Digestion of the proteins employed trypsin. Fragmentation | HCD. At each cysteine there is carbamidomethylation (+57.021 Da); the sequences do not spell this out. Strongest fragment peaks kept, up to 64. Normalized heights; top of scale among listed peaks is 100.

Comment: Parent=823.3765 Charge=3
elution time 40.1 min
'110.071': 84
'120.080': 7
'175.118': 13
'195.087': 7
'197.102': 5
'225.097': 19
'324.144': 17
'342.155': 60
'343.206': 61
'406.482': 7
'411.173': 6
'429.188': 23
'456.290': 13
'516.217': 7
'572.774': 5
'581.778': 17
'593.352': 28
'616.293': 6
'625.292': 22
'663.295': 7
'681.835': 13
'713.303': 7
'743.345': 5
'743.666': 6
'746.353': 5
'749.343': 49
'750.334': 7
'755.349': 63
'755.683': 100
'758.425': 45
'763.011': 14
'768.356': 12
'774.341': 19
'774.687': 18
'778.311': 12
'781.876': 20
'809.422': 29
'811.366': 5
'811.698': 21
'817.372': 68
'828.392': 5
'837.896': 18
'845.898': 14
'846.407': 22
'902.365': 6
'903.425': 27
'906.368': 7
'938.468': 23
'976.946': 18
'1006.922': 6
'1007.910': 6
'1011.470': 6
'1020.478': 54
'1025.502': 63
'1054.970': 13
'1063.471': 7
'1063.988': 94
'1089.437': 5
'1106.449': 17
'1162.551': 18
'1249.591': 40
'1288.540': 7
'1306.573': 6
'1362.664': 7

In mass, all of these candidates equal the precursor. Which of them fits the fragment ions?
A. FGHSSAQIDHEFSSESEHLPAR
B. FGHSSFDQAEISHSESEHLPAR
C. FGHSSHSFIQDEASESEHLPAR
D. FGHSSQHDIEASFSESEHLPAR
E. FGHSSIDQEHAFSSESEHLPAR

Choice B, FGHSSFDQAEISHSESEHLPAR. A count of matched b and y ions gives 16 for A, 30 for B, 15 for C, 15 for D and 15 for E.

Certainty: confident
Marked peaks: y20+++ isotope = 755.683, y19++ = 1063.988, Imm-H = 110.071, p-H2O+++ = 817.372, y20+++ = 755.349, y9 = 1025.502, y3 = 343.206, b3 = 342.155, y18++ = 1020.478, y11 = 1249.591, y7 = 809.422, y5 = 593.352, y16++ = 903.425, b4 = 429.188, y8 = 938.468, y15++ isotope = 846.407, y11++ = 625.292, y14++ = 781.876, internal HS = 225.097, y10 = 1162.551, y17++ = 976.946, b10 = 1106.449, b3-H2O = 324.144, y10++ = 581.778, y15++ = 845.898, b19-NH3++ = 1054.970, y4 = 456.290, y1 = 175.118, y12++ = 681.835, b7 = 778.311, y12 = 1362.664, b13-H2O++ = 713.303, internal GH = 195.087, b8 = 906.368, b19++ = 1063.471, b12-H2O = 1288.540, Imm-F = 120.080, b6 = 663.295, b5 = 516.217, y18-H2O++ = 1011.470, b12 = 1306.573, b18++ = 1006.922, y11-H2O++ = 616.293, b4-H2O = 411.173, internal HS-CO = 197.102, b10-NH3 = 1089.437, y10-H2O++ = 572.774, y13++ = 746.353